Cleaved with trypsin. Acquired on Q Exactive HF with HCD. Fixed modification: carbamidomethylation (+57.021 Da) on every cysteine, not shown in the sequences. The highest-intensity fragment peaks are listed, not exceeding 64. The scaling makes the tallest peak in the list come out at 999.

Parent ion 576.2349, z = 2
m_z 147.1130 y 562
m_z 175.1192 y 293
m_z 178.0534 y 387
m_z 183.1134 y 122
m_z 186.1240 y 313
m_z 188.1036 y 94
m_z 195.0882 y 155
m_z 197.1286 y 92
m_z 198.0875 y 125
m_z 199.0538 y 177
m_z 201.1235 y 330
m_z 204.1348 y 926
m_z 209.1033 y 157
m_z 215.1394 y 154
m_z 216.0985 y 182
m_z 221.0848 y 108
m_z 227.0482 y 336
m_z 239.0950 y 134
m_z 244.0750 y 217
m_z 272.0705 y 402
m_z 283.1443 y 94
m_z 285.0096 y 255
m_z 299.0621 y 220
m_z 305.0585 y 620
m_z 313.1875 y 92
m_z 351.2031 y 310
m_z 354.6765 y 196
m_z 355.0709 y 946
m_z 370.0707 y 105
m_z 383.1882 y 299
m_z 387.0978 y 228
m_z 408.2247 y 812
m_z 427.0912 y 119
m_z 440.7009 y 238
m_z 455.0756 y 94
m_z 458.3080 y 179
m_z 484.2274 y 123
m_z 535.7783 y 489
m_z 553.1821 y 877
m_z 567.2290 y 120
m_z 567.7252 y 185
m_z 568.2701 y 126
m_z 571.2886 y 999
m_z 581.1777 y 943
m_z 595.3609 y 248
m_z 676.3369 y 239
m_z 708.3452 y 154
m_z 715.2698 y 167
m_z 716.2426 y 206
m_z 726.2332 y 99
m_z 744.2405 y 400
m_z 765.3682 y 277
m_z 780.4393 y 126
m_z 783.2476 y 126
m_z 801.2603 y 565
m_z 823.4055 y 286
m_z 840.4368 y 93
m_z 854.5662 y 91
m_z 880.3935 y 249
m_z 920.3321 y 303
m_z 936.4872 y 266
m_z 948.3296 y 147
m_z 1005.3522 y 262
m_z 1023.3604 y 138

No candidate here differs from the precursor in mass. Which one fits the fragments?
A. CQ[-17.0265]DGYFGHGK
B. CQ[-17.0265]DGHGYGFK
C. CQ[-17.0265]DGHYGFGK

The answer is CQ[-17.0265]DGHYGFGK, option C. Per candidate, the matched b and y ions number 12 for A, 14 for B and 18 for C.

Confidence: strong, 90%
Peak identities: 147.11 is y1; 186.12 is y2-H2O; 195.09 is internal-GH; 204.13 is y2; 244.08 is a2; 272.07 is b2; 351.20 is y3; 354.68 is y6++; 370.07 is b3-NH3; 383.19 is y7++; 387.10 is b3; 408.22 is y4; 427.09 is b4-NH3; 440.70 is y8++; 553.18 is a5; 567.23 is p-H2O++; 567.73 is p-NH3++; 571.29 is y5; 581.18 is b5; 708.35 is y6; 716.24 is a6; 726.23 is b6-H2O; 744.24 is b6; 765.37 is y7; 783.25 is b7-H2O; 801.26 is b7; 880.39 is y8; 920.33 is a8; 948.33 is b8; 1005.35 is b9